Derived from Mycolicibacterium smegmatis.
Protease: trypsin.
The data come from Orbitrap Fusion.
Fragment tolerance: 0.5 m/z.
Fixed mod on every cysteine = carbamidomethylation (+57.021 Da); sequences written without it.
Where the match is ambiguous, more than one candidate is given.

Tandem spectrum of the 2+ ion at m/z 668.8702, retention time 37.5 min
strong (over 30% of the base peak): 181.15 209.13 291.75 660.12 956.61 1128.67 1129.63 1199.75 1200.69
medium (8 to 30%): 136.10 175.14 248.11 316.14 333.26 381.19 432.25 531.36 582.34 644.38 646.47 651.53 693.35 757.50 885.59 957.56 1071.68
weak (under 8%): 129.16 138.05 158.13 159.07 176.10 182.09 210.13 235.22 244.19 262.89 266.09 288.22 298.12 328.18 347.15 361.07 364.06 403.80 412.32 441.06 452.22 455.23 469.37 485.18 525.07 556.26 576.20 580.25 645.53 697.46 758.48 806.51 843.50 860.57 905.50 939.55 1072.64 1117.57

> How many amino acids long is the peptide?
It contains 13 residues.

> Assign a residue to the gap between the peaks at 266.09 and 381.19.
Spacing 115.10 -> aspartate (D), residue mass 115.03.

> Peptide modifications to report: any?
None to report.

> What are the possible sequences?
HAGDAQLLVVGTR [0.99]

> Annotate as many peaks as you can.
- 158.13: y1-NH3
- 175.14: y1
- 181.15: a2
- 209.13: b2
- 248.11: b3-H2O
- 266.09: b3
- 316.14: y3-NH3
- 333.26: y3
- 381.19: b4
- 432.25: y4
- 452.22: b5
- 531.36: y5
- 580.25: b6
- 644.38: y6
- 645.53: y6 isotope
- 660.12: precursor-H2O 2+
- 693.35: b7
- 757.50: y7
- 758.48: y7 isotope
- 806.51: b8
- 885.59: y8
- 905.50: b9
- 939.55: y9-NH3
- 956.61: y9
- 957.56: y9 isotope
- 1071.68: y10
- 1072.64: y10 isotope
- 1128.67: y11
- 1129.63: y11 isotope
- 1199.75: y12
- 1200.69: y12 isotope

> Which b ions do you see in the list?
b2, b3, b4, b5, b6, b7, b8 and b9.

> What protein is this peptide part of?
Universal stress protein family protein (MSMEG_5733, A0R478), residues 251 to 263.